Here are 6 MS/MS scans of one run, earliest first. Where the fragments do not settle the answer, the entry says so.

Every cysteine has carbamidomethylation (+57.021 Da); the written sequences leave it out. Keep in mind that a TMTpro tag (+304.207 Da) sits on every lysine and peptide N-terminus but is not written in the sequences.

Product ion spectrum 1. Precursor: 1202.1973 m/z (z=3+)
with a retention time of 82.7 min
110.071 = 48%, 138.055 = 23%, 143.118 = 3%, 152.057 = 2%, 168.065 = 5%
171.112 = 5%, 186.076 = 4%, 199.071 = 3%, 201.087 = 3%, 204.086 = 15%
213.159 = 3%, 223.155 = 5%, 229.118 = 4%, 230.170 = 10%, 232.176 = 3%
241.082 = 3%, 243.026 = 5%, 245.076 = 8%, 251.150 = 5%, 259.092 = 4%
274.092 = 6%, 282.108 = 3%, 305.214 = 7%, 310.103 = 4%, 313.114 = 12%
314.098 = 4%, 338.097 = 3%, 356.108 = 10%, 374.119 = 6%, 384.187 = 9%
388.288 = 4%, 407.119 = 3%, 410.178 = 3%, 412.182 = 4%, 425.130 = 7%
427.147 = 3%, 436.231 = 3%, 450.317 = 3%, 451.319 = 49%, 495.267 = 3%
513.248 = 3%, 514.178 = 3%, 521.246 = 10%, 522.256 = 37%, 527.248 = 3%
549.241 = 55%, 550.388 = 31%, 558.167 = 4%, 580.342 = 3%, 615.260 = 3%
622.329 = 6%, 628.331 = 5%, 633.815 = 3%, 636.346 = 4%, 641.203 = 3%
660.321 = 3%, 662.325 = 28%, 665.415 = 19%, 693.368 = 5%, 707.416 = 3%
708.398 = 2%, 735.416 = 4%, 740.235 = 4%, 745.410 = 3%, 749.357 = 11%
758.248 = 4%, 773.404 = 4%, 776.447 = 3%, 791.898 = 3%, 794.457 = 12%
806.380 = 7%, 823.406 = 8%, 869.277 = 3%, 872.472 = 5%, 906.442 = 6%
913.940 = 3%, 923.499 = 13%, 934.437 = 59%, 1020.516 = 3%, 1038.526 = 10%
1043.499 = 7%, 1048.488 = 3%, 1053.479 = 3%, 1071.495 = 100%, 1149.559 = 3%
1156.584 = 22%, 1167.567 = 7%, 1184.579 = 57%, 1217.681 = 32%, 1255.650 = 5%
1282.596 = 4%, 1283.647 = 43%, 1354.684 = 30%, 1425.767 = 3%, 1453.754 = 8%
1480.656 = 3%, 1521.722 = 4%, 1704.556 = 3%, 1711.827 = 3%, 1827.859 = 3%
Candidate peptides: no reliable match

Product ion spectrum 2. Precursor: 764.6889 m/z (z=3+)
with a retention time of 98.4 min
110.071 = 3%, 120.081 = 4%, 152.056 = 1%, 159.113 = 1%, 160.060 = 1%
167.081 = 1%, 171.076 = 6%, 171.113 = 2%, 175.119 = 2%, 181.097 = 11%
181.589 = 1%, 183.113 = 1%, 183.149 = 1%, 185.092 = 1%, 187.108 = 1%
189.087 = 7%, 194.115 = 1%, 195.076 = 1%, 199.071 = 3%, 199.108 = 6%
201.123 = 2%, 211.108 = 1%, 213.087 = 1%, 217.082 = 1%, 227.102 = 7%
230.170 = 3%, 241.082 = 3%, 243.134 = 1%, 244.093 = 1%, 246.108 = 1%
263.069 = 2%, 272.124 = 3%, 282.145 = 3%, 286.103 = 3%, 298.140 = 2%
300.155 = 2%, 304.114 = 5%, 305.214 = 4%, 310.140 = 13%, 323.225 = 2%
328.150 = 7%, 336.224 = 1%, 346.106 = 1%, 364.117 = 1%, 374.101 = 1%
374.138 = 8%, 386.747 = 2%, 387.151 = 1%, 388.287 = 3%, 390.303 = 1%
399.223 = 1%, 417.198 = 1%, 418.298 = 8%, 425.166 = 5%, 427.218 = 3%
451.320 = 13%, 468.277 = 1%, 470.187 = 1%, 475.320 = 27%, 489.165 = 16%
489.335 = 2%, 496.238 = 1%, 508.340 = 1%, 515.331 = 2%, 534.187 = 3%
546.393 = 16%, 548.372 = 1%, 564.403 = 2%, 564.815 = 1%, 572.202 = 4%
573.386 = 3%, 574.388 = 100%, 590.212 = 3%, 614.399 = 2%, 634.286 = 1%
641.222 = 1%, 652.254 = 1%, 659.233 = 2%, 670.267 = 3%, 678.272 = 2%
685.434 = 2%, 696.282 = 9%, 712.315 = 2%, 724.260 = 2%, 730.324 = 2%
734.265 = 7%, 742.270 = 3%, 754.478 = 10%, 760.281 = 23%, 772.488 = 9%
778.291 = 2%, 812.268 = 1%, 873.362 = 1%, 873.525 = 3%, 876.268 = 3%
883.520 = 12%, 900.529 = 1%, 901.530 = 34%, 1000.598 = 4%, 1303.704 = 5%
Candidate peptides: {"LGVPTEVSTDIPEM[+15.9949]DTS[+79.9663]T": 0.50, "LGVPTEVSTDIPEM[+15.9949]DTST[+79.9663]": 0.25, "LGVPTEVSTDIPEM[+15.9949]DT[+79.9663]ST": 0.25}
The doubt is over which residue is modified.
Matched peaks for the first candidate:
int. VS-CO	159.113
int. PT-CO	171.113
int. PT-H2O	181.097
int. VS	187.108
y2-H3PO4	189.087
int. TD-H2O	199.071
int. PT	199.108
int. TD	217.082
int. PE	227.102
int. M[+15.9949]D	263.069
int. STD-H2O	286.103
int. STD	304.114
cleaved tag	305.214
int. PTE-H2O	310.140
int. PTE	328.150
int. M[+15.9949]DT-H2O	346.106
int. M[+15.9949]DT	364.117
int. PEM[+15.9949]	374.138
a1	390.303
int. TEVS	417.198
b1	418.298
int. VPTE	427.218
b2	475.320
int. PEM[+15.9949]D	489.165
a3	546.393
b3	574.388
int. PEM[+15.9949]DT	590.212
b5-H2O	754.478
b5	772.488
y7-H3PO4	778.291
y7-CH4SO	812.268
y7	876.268
b6-H2O	883.520
b6	901.530
b7	1000.598
b10	1303.704

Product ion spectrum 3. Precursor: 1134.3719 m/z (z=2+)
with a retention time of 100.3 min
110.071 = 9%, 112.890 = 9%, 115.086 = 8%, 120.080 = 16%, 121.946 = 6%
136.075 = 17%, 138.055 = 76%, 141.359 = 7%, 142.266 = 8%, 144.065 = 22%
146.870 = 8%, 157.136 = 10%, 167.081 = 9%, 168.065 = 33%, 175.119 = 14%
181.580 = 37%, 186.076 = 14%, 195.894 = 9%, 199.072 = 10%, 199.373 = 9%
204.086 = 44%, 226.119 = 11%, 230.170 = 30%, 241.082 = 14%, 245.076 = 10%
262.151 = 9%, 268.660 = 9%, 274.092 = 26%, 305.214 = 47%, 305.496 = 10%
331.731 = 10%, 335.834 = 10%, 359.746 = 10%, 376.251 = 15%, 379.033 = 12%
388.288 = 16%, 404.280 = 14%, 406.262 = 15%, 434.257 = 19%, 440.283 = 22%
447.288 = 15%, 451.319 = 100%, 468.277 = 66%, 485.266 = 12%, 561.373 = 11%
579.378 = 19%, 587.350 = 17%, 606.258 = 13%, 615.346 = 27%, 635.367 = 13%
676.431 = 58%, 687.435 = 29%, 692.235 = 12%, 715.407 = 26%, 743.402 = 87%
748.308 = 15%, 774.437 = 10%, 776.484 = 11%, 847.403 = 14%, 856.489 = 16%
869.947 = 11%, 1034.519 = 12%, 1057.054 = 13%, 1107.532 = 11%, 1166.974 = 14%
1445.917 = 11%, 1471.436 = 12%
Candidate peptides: no peptide assigned

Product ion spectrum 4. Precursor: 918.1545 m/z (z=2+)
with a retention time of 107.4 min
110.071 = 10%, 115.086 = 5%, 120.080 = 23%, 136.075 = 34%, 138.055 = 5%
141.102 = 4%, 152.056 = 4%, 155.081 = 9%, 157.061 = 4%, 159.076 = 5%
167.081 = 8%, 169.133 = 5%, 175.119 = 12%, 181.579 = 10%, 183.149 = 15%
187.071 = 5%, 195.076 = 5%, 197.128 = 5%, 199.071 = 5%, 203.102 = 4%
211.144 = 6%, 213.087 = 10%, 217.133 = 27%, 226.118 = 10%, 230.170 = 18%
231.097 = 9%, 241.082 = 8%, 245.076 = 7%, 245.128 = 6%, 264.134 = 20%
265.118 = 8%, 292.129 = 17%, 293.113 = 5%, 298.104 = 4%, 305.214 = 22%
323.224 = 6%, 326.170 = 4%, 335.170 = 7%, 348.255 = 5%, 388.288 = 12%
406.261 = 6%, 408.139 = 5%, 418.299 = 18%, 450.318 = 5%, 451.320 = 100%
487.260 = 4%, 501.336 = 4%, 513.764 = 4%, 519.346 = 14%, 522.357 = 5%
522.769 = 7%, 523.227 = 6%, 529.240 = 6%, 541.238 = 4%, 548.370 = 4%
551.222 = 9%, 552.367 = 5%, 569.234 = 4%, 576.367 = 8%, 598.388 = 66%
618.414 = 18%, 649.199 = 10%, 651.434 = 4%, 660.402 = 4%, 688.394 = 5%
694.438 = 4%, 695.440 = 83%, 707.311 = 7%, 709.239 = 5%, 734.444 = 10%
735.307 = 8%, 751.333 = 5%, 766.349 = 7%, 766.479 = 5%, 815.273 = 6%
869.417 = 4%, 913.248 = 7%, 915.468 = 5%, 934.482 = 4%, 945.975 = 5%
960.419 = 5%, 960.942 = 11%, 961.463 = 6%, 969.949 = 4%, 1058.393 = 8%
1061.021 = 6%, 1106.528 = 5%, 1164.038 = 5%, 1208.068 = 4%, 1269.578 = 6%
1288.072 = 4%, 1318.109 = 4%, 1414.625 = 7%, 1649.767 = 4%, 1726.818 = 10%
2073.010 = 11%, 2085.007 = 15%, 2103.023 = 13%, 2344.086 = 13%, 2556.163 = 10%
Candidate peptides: unassigned

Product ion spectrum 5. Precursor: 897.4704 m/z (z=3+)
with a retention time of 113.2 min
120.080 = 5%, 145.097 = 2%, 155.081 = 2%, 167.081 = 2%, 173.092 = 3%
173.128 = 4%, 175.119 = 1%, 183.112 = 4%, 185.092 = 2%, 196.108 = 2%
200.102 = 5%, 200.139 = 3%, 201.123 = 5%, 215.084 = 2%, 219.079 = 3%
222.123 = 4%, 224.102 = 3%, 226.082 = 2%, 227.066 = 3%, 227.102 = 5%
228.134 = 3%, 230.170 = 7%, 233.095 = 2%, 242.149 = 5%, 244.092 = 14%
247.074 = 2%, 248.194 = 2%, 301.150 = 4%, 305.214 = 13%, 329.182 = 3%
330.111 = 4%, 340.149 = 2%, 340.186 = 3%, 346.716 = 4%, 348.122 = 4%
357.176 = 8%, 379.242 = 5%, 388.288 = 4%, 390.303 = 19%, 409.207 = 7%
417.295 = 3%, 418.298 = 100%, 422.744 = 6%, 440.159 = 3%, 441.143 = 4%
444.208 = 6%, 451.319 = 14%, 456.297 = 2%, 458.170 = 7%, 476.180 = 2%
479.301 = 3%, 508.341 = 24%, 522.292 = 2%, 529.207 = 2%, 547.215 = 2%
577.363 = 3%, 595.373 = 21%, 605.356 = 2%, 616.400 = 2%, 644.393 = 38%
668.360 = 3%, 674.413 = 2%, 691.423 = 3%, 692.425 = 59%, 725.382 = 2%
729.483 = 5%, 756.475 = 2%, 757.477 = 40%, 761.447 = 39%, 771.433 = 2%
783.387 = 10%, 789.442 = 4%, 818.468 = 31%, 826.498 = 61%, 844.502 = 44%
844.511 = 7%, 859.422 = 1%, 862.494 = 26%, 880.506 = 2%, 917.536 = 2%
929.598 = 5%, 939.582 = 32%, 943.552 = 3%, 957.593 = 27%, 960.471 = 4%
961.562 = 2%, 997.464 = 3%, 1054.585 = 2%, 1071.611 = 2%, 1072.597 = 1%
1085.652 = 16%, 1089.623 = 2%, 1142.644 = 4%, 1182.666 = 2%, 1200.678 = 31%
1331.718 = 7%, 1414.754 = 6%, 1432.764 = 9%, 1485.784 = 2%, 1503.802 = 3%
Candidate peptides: {"IPEISIQDMTAQVTS[+79.9663]PSGK": 0.99}
Explained intensity: 79%
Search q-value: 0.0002
Matched peaks:
int. TA-CO	145.097
int. TA-H2O	155.081
int. PS-H2O	167.081
int. TA	173.092
int. IS-CO	173.128
int. IS-H2O	183.112
int. PS	185.092
int. AQ	200.102
int. QV-CO	200.139
int. IS	201.123
int. MT-H2O	215.084
int. DM-CO	219.079
int. PE	227.102
int. QV	228.134
int. MT	233.095
int. IQ	242.149
int. QD	244.092
int. DM	247.074
int. TAQ	301.150
cleaved tag	305.214
int. SIQ	329.182
int. DMT-H2O	330.111
int. PEI	340.186
y4 2+	346.716
int. DMT	348.122
int. IQD	357.176
a1	390.303
b1	418.298
int. SIQD	444.208
y1	451.319
int. QDMT	476.180
y2	508.341
y3-H2O	577.363
y3	595.373
a3	616.400
b3	644.393
int. PEISIQ	668.360
y4-H2O	674.413
y4	692.425
a4	729.483
b4	757.477
y5-H3PO4	761.447
b5-H2O	826.498
b5	844.511
y5	859.422
y6-H3PO4	862.494
a6	929.598
b6-H2O	939.582
b6	957.593
y6	960.471
y7-H3PO4	961.562
b7	1085.652
y8-H3PO4	1089.623
b8-H2O	1182.666
b8	1200.678
b9	1331.718
b10-H2O	1414.754
b10	1432.764
b11-H2O	1485.784
b11	1503.802

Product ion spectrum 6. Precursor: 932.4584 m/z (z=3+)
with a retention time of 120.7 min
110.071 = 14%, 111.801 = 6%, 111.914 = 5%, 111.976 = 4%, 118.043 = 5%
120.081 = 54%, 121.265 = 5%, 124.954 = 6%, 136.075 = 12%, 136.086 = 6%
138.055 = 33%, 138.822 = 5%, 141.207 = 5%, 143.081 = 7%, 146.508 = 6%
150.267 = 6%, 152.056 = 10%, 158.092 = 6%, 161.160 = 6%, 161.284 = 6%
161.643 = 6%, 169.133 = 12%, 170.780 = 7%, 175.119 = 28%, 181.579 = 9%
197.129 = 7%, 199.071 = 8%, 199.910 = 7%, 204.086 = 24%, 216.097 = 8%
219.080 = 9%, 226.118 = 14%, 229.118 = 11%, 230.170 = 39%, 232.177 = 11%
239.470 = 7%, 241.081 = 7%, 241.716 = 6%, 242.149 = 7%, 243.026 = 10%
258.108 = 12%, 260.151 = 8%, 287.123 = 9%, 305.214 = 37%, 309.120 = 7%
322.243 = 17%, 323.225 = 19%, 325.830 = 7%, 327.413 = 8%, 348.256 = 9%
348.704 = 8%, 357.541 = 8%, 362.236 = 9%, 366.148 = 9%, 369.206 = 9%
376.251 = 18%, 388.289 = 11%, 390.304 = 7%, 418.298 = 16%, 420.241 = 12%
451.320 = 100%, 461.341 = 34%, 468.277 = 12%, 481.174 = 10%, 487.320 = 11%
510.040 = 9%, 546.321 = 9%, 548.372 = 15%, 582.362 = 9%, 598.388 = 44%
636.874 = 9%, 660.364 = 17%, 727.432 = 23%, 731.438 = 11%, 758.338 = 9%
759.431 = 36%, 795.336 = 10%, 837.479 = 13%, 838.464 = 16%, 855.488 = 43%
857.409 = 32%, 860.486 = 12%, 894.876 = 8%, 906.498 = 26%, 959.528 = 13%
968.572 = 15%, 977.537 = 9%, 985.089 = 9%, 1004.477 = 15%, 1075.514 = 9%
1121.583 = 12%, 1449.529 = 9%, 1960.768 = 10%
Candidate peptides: {"ATS[+79.9663]NVFAM[+15.9949]FDQSQIQEFK": 0.75, "AT[+79.9663]SNVFAM[+15.9949]FDQSQIQEFK": 0.25}
The doubt is over which residue is modified.
Matched peaks for the first candidate:
immonium F	120.081
cleaved tag	305.214
a1	348.256
int. FAM[+15.9949]	366.148
b1	376.251
y1	451.320
int. AM[+15.9949]FD	481.174
b3-H3PO4	546.321
y2	598.388
b4-H3PO4	660.364
y3	727.432
b4	758.338
b5-H3PO4	759.431
y4-H2O	837.479
y4-NH3	838.464
y4	855.488
b5	857.409
b6-H3PO4	906.498
y5	968.572
b7-H3PO4	977.537
b6	1004.477
b7	1075.514

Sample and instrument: The sample was prepared from Mus musculus. The study asks whether the phosphatases Phlpp1 and Phlpp2 regulate endochondral ossification and how their loss changes chondrocyte signaling. Chondrocytes from wild type, Phlpp1-/-, Phlpp2-/- and Phlpp1/2 double knockout mice were profiled by TMTpro-multiplexed total and phospho-proteomics, alongside transcriptomics. Cell lysis in SDS/TEAB, S-trap trypsin digestion, TMTpro labelling, basic pH fractionation into 12 concatenated fractions; part analysed as total proteome, rest Fe-NTA phosphopeptide enriched; nanoLC C18 120 min gradient, Orbitrap Eclipse DDA. Experimental condition: material: chondrocytes; extract: phosphopeptide enriched (Fe-NTA); fraction: 04. Protein cleavage by trypsin.